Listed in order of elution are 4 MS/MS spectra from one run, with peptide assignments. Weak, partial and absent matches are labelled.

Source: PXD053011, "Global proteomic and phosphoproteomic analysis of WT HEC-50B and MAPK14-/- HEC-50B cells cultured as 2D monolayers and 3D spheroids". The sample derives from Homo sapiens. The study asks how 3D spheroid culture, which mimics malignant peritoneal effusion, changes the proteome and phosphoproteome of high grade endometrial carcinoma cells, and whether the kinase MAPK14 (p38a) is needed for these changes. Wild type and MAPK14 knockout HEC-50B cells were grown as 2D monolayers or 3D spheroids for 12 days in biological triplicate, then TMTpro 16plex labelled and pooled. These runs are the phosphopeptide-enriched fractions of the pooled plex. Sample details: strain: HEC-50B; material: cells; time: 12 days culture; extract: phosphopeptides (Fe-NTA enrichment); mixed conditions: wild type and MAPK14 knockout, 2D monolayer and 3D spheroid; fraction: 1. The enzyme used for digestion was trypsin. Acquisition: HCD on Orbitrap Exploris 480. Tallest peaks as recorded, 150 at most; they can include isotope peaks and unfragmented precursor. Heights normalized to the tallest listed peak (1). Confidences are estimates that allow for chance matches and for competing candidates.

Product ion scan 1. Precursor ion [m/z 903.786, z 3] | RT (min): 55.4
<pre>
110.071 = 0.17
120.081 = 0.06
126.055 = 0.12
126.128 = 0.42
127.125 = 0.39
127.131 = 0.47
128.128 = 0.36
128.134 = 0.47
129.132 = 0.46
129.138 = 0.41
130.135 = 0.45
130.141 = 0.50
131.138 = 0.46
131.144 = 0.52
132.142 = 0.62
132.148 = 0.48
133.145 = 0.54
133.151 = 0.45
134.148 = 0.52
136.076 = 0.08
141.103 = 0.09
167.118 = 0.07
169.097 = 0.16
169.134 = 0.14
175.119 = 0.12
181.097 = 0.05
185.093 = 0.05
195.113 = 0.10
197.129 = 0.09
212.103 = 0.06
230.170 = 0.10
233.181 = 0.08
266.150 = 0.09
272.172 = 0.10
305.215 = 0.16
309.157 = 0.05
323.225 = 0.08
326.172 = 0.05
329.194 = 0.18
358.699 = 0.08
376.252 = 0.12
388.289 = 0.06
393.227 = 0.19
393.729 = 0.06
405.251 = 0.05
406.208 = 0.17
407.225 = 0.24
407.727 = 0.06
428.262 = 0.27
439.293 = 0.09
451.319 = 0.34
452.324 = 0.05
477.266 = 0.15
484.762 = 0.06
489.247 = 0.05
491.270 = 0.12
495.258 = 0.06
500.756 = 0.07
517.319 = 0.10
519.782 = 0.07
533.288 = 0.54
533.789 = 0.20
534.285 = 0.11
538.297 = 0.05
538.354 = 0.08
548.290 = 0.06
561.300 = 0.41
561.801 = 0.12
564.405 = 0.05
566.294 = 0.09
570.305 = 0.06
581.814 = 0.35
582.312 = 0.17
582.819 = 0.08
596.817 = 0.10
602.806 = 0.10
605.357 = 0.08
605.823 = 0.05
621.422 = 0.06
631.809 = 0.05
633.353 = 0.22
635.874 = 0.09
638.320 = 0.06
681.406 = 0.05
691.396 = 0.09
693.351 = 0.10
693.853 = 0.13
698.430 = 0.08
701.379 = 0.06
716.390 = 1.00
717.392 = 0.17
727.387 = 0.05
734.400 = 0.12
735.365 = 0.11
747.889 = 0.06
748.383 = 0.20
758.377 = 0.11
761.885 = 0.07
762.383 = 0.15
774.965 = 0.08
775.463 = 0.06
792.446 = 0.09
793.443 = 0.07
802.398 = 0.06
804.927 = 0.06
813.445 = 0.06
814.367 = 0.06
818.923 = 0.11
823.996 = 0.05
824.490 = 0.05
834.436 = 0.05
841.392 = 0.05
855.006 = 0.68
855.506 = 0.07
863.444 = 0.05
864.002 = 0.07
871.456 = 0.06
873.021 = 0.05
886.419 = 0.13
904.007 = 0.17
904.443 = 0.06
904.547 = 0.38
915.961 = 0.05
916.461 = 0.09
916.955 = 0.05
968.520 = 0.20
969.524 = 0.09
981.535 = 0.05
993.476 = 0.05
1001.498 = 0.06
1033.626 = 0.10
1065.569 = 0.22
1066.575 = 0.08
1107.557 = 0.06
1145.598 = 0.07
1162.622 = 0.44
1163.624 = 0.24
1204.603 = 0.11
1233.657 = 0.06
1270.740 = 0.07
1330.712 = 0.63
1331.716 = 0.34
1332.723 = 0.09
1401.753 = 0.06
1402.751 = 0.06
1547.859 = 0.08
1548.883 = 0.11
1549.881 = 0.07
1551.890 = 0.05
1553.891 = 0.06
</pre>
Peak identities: 126.13 = reporter ion; 127.13 = reporter ion; 127.13 = reporter ion; 128.13 = reporter ion; 128.13 = reporter ion; 129.13 = reporter ion; 129.14 = reporter ion; 130.14 = reporter ion; 130.14 = reporter ion; 131.14 = reporter ion; 131.14 = reporter ion; 132.14 = reporter ion; 132.15 = reporter ion; 133.15 = reporter ion; 133.15 = reporter ion; 134.15 = reporter ion; 175.12 = y1; 266.15 = int. PPA; 305.22 = whole tag; 329.19 = y3; 405.25 = int. PPPL; 428.26 = y4; 477.27 = b2; 484.76 = y9++; 495.26 = int. PPAGTA; 533.29 = y10++; 533.79 = y10++ isotope; 581.81 = y11++; 582.31 = y11++ isotope; 582.82 = y11++ 2nd isotope; 605.36 = a4; 633.35 = b4; 701.38 = y14++; 716.39 = b5-H3PO4; 717.39 = b5-H3PO4 isotope; 758.38 = y7; 813.45 = b6-H3PO4; 814.37 = b5; 871.46 = y8; 968.52 = y9; 969.52 = y9 isotope; 981.54 = b8-H3PO4; 1065.57 = y10; 1066.58 = y10 isotope; 1145.60 = y11-NH3; 1162.62 = y11; 1163.62 = y11 isotope; 1233.66 = y12; 1330.71 = y13; 1331.72 = y13 isotope; 1332.72 = y13 2nd isotope; 1401.75 = y14; 1402.75 = y14 isotope
Candidate sequences: {"[+304.2071]-GDGVT[+79.9663]PPAGTAAPAPPPLSQDVPGR": "fairly confident"}
Theoretical neutral mass: 2708.3496 Da

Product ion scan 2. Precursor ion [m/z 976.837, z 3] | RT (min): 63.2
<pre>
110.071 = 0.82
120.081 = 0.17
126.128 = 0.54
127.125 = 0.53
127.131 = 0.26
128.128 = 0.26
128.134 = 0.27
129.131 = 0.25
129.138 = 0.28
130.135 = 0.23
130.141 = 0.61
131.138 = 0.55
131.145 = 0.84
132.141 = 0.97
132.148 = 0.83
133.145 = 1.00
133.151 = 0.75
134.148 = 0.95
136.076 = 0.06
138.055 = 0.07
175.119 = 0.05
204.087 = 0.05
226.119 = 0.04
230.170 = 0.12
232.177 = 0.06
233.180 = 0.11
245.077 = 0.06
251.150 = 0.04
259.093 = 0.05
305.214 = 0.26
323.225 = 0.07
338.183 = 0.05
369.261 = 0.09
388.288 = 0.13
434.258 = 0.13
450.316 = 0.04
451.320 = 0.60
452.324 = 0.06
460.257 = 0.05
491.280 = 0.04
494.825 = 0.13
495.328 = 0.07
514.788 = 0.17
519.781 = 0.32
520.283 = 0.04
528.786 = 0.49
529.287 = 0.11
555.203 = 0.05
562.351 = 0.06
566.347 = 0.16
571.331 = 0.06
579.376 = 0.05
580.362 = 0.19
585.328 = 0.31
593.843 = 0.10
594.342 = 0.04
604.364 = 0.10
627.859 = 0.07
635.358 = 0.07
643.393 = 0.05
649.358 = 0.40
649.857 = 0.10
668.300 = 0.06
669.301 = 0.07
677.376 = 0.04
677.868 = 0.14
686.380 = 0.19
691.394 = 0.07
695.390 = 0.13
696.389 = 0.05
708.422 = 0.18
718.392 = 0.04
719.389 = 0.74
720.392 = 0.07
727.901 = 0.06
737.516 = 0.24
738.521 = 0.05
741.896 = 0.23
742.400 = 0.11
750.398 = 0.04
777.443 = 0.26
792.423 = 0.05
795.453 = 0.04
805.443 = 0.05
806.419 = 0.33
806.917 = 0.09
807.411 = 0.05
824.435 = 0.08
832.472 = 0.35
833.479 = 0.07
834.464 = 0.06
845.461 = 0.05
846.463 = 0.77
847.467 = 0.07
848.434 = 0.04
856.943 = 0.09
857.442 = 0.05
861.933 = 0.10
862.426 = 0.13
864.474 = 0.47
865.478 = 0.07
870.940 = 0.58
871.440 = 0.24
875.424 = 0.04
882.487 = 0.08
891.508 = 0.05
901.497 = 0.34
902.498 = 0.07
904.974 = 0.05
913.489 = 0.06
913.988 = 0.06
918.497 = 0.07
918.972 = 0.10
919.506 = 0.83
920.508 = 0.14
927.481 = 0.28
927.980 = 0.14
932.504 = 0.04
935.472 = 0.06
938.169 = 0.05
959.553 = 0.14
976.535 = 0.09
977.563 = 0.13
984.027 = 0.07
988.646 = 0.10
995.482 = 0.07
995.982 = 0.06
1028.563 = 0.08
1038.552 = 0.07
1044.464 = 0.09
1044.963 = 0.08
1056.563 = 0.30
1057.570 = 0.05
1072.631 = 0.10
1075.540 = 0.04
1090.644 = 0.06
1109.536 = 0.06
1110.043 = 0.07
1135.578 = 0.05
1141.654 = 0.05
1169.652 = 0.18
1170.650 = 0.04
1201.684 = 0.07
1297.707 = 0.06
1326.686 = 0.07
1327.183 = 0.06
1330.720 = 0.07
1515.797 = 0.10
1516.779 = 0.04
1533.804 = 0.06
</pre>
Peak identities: 110.07 = Imm-H; 126.13 = reporter ion; 127.13 = reporter ion; 127.13 = reporter ion; 128.13 = reporter ion; 128.13 = reporter ion; 129.13 = reporter ion; 129.14 = reporter ion; 130.14 = reporter ion; 130.14 = reporter ion; 131.14 = reporter ion; 131.15 = reporter ion; 132.14 = reporter ion; 132.15 = reporter ion; 133.15 = reporter ion; 133.15 = reporter ion; 134.15 = reporter ion; 251.15 = int. HL; 259.09 = int. EE; 305.21 = whole tag; 338.18 = int. ISH; 434.26 = b1; 451.32 = y1; 452.32 = y1 isotope; 491.28 = b2; 519.78 = b7-H2O++; 520.28 = b7-H2O++ isotope; 528.79 = b7++; 529.29 = b7++ isotope; 562.35 = y2-H2O; 580.36 = y2; 585.33 = b8++; 604.36 = b3; 649.36 = b9++; 649.86 = b9++ isotope; 677.87 = b10++; 691.39 = y3-NH3; 708.42 = y3; 719.39 = b4; 720.39 = b4 isotope; 741.90 = b11++; 742.40 = b11++ isotope; 777.44 = y4-H3PO4; 806.42 = b12++; 806.92 = b12++ isotope; 807.41 = b12++ 2nd isotope; 832.47 = b5; 833.48 = b5 isotope; 861.93 = b13-H2O++; 862.43 = b13-NH3++; 864.47 = y5-H3PO4; 865.48 = y5-H3PO4 isotope; 870.94 = b13++; 871.44 = b13++ isotope; 875.42 = y4; 891.51 = a6; 901.50 = b6-H2O; 902.50 = b6-H2O isotope; 918.97 = b14-NH3++; 919.51 = b6; 920.51 = b6 isotope; 927.48 = b14++; 927.98 = b14++ isotope; 984.03 = b15++; 1028.56 = a7; 1038.55 = b7-H2O; 1056.56 = b7; 1057.57 = b7 isotope; 1075.54 = y6; 1090.64 = y7-H3PO4; 1141.65 = a8; 1169.65 = b8; 1170.65 = b8 isotope; 1297.71 = b9; 1533.80 = y11-H3PO4
Candidate sequences: {"[+304.2071]-EGLDISHLQGQEELLSS[+79.9663]QEK[+304.2071]": "confident"}
Theoretical neutral mass: 2927.4774 Da

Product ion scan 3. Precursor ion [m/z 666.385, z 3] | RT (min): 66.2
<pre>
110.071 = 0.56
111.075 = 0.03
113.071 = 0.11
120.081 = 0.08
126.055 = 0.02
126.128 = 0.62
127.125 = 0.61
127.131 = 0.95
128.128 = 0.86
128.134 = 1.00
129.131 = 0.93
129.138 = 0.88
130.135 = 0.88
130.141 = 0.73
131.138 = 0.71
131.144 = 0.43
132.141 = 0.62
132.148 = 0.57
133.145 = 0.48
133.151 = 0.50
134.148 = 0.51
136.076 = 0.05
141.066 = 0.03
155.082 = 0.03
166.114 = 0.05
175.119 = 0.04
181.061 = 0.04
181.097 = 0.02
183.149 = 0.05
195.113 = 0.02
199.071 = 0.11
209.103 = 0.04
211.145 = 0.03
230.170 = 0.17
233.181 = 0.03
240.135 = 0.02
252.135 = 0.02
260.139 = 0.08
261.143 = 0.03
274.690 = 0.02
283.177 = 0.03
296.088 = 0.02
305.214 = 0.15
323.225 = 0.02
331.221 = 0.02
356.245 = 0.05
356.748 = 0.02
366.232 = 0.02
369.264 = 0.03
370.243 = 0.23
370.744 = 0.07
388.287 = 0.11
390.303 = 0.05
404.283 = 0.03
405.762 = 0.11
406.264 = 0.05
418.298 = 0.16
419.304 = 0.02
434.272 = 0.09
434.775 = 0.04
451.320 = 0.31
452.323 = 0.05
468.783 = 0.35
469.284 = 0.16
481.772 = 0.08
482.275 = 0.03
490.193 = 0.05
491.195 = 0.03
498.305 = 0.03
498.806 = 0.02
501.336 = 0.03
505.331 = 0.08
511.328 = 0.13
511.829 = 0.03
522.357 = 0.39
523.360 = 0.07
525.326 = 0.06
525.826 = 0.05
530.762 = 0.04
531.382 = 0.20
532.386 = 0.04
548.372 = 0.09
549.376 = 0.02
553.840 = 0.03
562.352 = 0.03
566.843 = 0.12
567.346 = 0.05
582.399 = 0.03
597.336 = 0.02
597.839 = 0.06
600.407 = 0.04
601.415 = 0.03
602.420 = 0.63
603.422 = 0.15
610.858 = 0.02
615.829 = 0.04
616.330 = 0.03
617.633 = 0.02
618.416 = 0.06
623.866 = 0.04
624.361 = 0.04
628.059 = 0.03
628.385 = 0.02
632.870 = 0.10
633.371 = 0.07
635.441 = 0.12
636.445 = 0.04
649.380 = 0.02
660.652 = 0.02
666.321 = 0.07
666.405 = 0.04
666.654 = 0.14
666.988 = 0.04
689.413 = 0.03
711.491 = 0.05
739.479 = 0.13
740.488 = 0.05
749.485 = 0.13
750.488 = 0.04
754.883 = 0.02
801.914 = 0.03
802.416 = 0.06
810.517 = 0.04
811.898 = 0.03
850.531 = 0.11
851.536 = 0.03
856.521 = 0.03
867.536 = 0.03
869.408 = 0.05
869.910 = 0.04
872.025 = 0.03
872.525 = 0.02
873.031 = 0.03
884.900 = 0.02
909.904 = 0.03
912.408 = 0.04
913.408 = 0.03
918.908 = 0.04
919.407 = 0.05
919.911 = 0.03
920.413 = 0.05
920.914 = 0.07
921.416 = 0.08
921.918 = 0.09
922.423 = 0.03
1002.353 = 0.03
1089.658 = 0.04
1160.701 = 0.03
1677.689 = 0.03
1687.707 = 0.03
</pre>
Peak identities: 110.07 = Imm-H; 111.08 = Imm-H isotope; 126.13 = reporter ion; 127.13 = reporter ion; 127.13 = reporter ion; 128.13 = reporter ion; 128.13 = reporter ion; 129.13 = reporter ion; 129.14 = reporter ion; 130.14 = reporter ion; 130.14 = reporter ion; 131.14 = reporter ion; 131.14 = reporter ion; 132.14 = reporter ion; 132.15 = reporter ion; 133.15 = reporter ion; 133.15 = reporter ion; 134.15 = reporter ion; 209.10 = int. AH; 305.21 = whole tag; 370.24 = b4++; 370.74 = b4++ isotope; 390.30 = a1; 405.76 = b5++; 406.26 = b5++ isotope; 418.30 = b1; 419.30 = b1 isotope; 434.27 = b6++; 434.78 = b6++ isotope; 451.32 = y1; 452.32 = y1 isotope; 468.78 = b7-H3PO4++; 469.28 = b7-H3PO4++ isotope; 505.33 = y2-NH3; 522.36 = y2; 523.36 = y2 isotope; 525.33 = b8-H3PO4++; 525.83 = b8-H3PO4++ isotope; 531.38 = b2; 532.39 = b2 isotope; 602.42 = b3; 603.42 = b3 isotope; 615.83 = b9-H2O++; 616.33 = b9-H2O++ isotope; 618.42 = y3-NH3; 632.87 = b10-H3PO4++; 633.37 = b10-H3PO4++ isotope; 635.44 = y3; 636.45 = y3 isotope; 649.38 = y10-H3PO4++; 689.41 = b11-H3PO4++; 739.48 = b4; 740.49 = b4 isotope; 749.49 = y4; 750.49 = y4 isotope; 810.52 = b5; 850.53 = y5; 851.54 = y5 isotope; 867.54 = b6; 1089.66 = y8-H3PO4; 1160.70 = y9-H3PO4
Candidate sequences: {"[+304.2071]-LIAHAGS[+79.9663]LTNLAK[+304.2071]": "confident"}
Theoretical neutral mass: 1996.1368 Da

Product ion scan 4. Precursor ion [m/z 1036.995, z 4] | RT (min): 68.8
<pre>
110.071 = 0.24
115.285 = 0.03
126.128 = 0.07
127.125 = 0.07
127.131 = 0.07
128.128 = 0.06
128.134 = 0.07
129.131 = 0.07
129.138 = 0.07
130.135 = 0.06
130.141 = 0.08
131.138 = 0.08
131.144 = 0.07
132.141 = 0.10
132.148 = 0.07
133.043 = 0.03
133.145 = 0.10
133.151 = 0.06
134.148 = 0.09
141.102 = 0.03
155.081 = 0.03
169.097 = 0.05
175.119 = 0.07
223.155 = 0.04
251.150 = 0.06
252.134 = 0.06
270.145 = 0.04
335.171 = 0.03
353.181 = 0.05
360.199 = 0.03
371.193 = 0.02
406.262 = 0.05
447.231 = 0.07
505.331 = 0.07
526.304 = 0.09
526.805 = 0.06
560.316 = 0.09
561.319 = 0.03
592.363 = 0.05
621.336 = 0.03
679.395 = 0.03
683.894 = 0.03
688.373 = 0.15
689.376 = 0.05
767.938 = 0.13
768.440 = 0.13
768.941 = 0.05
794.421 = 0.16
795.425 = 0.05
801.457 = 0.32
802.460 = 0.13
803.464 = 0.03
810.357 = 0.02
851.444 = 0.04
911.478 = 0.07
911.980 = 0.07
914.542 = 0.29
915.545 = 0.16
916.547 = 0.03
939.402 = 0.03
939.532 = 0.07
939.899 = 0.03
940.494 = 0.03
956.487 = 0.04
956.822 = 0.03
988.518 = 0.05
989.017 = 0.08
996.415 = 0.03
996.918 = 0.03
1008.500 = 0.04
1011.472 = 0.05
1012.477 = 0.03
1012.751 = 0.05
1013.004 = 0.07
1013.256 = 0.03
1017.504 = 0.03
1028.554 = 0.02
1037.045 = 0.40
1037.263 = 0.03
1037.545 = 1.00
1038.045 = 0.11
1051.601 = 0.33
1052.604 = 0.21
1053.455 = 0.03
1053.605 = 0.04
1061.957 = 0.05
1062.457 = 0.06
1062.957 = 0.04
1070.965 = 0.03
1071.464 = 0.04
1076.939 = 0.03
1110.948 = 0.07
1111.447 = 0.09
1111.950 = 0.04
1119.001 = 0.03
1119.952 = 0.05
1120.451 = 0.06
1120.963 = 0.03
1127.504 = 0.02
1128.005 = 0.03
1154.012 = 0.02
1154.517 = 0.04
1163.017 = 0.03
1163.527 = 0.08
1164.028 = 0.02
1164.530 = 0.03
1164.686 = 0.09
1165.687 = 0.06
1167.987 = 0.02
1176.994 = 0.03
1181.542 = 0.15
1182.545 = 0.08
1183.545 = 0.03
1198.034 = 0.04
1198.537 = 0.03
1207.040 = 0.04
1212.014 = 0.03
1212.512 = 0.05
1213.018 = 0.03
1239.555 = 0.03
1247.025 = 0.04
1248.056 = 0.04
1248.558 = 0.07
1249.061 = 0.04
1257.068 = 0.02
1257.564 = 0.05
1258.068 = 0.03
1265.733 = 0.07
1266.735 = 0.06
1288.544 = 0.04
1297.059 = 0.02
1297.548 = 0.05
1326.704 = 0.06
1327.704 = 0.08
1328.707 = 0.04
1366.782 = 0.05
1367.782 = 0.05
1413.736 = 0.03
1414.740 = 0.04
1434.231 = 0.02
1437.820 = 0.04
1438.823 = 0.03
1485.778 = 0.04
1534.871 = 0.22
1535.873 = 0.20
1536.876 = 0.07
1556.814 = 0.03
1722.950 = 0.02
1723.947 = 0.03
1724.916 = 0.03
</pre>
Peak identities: 110.07 = Imm-H; 126.13 = reporter ion; 127.13 = reporter ion; 127.13 = reporter ion; 128.13 = reporter ion; 128.13 = reporter ion; 129.13 = reporter ion; 129.14 = reporter ion; 130.14 = reporter ion; 130.14 = reporter ion; 131.14 = reporter ion; 131.14 = reporter ion; 132.14 = reporter ion; 132.15 = reporter ion; 133.04 = Imm-C(cam); 133.15 = reporter ion; 133.15 = reporter ion; 134.15 = reporter ion; 141.10 = int. PA-CO; 169.10 = int. PA; 175.12 = y1; 223.16 = int. LH-CO; 251.15 = int. LH; 252.13 = int. TPA-H2O; 270.15 = int. TPA; 360.20 = y3; 371.19 = int. TPAT; 406.26 = b1; 447.23 = y4; 505.33 = b2; 526.30 = y9++; 526.81 = y9++ isotope; 560.32 = y5; 561.32 = y5 isotope; 592.36 = b3; 621.34 = int. PATTLH; 679.40 = b4; 683.89 = y12++; 688.37 = y6; 689.38 = y6 isotope; 767.94 = y14++; 768.44 = y14++ isotope; 768.94 = y14++ 2nd isotope; 794.42 = b5; 795.43 = b5 isotope; 801.46 = y7; 802.46 = y7 isotope; 803.46 = y7 2nd isotope; 810.36 = b12++; 851.44 = b6; 914.54 = y8; 915.55 = y8 isotope; 916.55 = y8 2nd isotope; 939.40 = b14++; 939.90 = b14++ isotope; 996.42 = b16++; 996.92 = b16++ isotope; 1011.47 = b7; 1012.48 = b7 isotope; 1051.60 = y9; 1052.60 = y9 isotope; 1053.61 = y9 2nd isotope; 1070.97 = b18-H3PO4++; 1071.46 = b18-H3PO4++ isotope; 1110.95 = b18-H2O++; 1111.45 = b18-H2O++ isotope; 1111.95 = b18-H2O++ 2nd isotope; 1119.95 = b18++; 1120.45 = b18++ isotope; 1127.50 = b19-H3PO4++; 1128.01 = b19-H3PO4++ isotope; 1163.02 = b20-H3PO4++; 1163.53 = b20-H3PO4++ isotope; 1164.03 = b20-H3PO4++ 2nd isotope; 1164.53 = b20-H3PO4++ 3rd isotope; 1164.69 = y10; 1165.69 = y10 isotope; 1167.99 = b19-NH3++; 1181.54 = b9-H3PO4; 1182.55 = b9-H3PO4 isotope; 1183.55 = b9-H3PO4 2nd isotope; 1212.01 = b20++; 1212.51 = b20++ isotope; 1213.02 = b20++ 2nd isotope; 1247.03 = b21-NH3++; 1257.07 = b22-H3PO4++; 1257.56 = b22-H3PO4++ isotope; 1258.07 = b22-H3PO4++ 2nd isotope; 1265.73 = y11; 1266.74 = y11 isotope; 1297.06 = b22-H2O++; 1297.55 = b22-NH3++; 1366.78 = y12; 1367.78 = y12 isotope; 1437.82 = y13; 1438.82 = y13 isotope; 1534.87 = y14; 1535.87 = y14 isotope; 1536.88 = y14 2nd isotope; 1722.95 = y16; 1723.95 = y16 isotope
Candidate sequences: {"[+304.2071]-TVSSDGC[+57.0215]ST[+79.9663]PSREEGGC[+57.0215]SLASTPATTLHLLQLSGQR": "leaning", "[+304.2071]-TVSSDGC[+57.0215]STPS[+79.9663]REEGGC[+57.0215]SLASTPATTLHLLQLSGQR": "doubtful"}